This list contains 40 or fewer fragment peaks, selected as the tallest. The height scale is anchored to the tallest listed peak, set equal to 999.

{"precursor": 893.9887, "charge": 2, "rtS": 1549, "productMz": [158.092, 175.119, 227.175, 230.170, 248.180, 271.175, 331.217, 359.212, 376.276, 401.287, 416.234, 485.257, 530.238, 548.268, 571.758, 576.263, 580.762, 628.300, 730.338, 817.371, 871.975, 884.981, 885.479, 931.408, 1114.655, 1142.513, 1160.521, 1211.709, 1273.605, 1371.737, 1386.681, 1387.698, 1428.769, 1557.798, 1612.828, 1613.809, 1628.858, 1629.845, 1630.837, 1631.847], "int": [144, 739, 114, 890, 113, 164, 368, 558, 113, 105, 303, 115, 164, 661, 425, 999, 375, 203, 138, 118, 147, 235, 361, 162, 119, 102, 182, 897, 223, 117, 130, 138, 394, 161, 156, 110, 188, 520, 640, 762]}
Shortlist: {"(tmt)-EGC(cam)PGSNQTLLLLR": "99%"}
Chemical formula: C73[13C]4H132N21[15N]O24S
Monoisotopic mass: 1785.9610 Da
Share of listed intensity explained: 66%
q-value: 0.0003
Protein: Leucine rich pentatricopeptide repeat containing (LRPPRC, A0A8V0ZKH6)
Position in protein: 145-158
Species: Gallus gallus
Precursor neutral mass: 1785.963 Da
Residues the ladder does not order: Q8-T9
Assigned peaks: 576.263 (b3); 1211.709 (y11); 230.170 (whole tag); 175.119 (y1); 548.268 (a3); 359.212 (b1); 1428.769 (y13); 331.217 (a1); 885.479 (p-NH3(2+)); 416.234 (b2); 884.981 (p-H2O(2+)); 1273.605 (b10); 1160.521 (b9); 271.175 (y2-NH3); 931.408 (b7); 158.092 (y1-NH3); 730.338 (b5); 1386.681 (b11); 1114.655 (y10); 817.371 (b6); 1371.737 (y12); 227.175 (internal LL); 401.287 (y3); 1142.513 (b9-H2O)

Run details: Species of origin: Gallus gallus. The sample: strain: specific-pathogen-free chicken; material: bursa of Fabricius; fraction: 5. Digestion of the proteins employed trypsin. Instrument: Q Exactive Plus; fragmentation: HCD.